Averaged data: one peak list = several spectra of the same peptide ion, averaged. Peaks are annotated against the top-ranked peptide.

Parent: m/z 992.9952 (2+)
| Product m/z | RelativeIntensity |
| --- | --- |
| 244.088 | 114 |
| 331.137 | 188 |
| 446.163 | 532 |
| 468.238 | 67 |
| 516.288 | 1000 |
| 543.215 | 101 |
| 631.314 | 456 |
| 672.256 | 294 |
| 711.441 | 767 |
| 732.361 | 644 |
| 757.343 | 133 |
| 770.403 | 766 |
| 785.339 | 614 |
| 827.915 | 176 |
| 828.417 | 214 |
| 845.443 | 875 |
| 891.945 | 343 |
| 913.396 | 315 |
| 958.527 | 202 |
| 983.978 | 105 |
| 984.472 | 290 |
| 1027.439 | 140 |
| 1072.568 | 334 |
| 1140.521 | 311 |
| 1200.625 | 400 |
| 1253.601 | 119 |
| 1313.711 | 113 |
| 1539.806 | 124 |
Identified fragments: {"516.288": "y4", "631.314": "y5 +D", "732.361": "y6 +T", "845.443": "y7 +L", "958.527": "y8 +I", "1072.568": "y9 +N", "1200.625": "y10 +Q", "1313.711": "y11 +I", "1539.806": "y13 +PE", "770.403": "y13 2+", "827.915": "y14 2+ +D", "891.945": "y15 2+ +Q", "331.137": "b3 +AMQ", "446.163": "b4 +D", "543.215": "b5 +P", "672.256": "b6 +E", "785.339": "b7 +I", "913.396": "b8 +Q", "1027.439": "b9 +N", "1140.521": "b10 +I", "1253.601": "b11 +L", "828.417": "y7-NH3", "757.343": "a7", "983.978": "parent-H2O 2+", "984.472": "parent-NH3 2+", "244.088": "int(QD)", "468.238": "int(PEIQ)"}
Peptide: AMQDPEIQNILTDPIMR - 99%
PTMs: none
Elemental formula: C84H141N23O28S2
Calculated mass: 1983.9758 Da
Explained intensity: 92%
Bonds covered: 12 of 16

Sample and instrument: Species: Zea mays. Fragmentation was done with CID.